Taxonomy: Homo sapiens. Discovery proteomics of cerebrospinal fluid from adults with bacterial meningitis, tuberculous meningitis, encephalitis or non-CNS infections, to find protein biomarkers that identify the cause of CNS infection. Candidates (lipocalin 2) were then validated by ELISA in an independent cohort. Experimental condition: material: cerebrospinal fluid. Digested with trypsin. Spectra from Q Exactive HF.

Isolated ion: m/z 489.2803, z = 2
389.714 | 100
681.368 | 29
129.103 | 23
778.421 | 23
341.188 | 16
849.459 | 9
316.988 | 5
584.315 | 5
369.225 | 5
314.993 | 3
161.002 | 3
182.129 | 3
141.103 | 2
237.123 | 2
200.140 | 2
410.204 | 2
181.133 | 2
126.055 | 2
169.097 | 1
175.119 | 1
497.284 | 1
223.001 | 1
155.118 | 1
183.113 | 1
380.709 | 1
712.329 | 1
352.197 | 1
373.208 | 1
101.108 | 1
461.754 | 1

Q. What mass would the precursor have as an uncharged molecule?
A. 976.546 Da, found by subtracting 1.00728 from the m/z and multiplying the difference by 2.

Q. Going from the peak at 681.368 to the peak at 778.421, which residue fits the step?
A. Observed 97.053, residue mass 97.053, matched to proline (P).

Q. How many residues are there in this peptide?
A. Number of residues: 9.

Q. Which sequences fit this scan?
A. KAPPSQPPR - 99%

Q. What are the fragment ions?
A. 175.119 y1, 369.225 y3, 497.284 y4, 584.315 y5, 681.368 y6, 341.188 y6²⁺, 778.421 y7, 389.714 y7²⁺, 849.459 y8, 200.140 b2, 352.197 y3-NH3, 380.709 y7-H2O²⁺, 182.129 b2-H2O, 183.113 b2-NH3, 101.108 a1, 141.103 int AP-CO, 169.097 int AP, 410.204 int PPSQ

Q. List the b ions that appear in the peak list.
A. b2.

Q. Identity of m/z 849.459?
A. The ion observed at m/z 849.459 is y8. It represents the last 8 residues (APPSQPPR), charge 1+.

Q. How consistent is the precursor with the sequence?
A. Theoretical m/z = 489.2800, thus error = +0.6 ppm.

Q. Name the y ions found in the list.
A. y1, y3, y4, y5, y6, y7 and y8.